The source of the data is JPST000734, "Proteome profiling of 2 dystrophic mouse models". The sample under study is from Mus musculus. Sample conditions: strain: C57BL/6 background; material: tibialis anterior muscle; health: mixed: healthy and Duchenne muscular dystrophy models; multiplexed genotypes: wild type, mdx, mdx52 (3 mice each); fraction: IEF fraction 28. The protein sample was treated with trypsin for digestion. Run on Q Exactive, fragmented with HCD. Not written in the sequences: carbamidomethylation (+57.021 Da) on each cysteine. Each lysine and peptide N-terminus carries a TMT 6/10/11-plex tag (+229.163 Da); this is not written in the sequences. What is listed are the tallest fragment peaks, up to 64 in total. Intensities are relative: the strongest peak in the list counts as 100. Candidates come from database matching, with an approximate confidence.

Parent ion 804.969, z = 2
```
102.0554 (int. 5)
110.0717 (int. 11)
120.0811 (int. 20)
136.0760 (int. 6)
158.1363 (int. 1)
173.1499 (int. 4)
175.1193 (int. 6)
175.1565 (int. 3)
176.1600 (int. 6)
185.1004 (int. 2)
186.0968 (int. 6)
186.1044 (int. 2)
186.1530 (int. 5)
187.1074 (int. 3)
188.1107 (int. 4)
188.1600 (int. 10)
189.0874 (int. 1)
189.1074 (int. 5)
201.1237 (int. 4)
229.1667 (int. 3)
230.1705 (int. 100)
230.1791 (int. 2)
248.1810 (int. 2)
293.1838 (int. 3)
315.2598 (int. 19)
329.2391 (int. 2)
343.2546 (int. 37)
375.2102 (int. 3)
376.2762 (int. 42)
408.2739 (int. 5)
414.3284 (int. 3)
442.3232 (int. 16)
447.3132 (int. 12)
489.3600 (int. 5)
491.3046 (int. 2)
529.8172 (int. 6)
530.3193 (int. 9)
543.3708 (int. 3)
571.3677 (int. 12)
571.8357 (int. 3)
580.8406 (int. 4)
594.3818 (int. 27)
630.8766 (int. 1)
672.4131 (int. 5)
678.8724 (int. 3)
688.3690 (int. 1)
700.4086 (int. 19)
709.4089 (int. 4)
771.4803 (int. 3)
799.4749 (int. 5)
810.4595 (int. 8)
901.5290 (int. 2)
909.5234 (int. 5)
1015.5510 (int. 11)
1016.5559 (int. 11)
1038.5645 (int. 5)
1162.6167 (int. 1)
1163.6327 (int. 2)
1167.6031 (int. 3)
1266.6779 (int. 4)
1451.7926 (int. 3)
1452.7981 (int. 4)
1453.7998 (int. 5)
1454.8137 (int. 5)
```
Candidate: LVQ(deam)EVTDFAK
Probability correct: 99%
Explained intensity: 72%
Cleavages seen: 9 of 9
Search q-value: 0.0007
Order taken from the database: none
Explained peaks: 376.2762 is y1 +K, 447.3132 is y2 +A, 594.3818 is y3 +F, 709.4089 is y4 +D, 810.4595 is y5 +T, 909.5234 is y6 +V, 1038.5645 is y7 +E, 1167.6031 is y8 +Q(deam), 1266.6779 is y9 +V, 343.2546 is b1 +L, 442.3232 is b2 +V, 571.3677 is b3 +Q(deam), 700.4086 is b4 +E, 799.4749 is b5 +V, 1015.5510 is b7 +TD, 1162.6167 is b8 +F, 315.2598 is a1, 414.3284 is a2, 543.3708 is a3, 672.4131 is a4, 771.4803 is a5, 201.1237 is int(VT), 102.0554 is imm(E), 120.0811 is imm(F), 230.1705 is tag ion, 1016.5559 is b7 isotope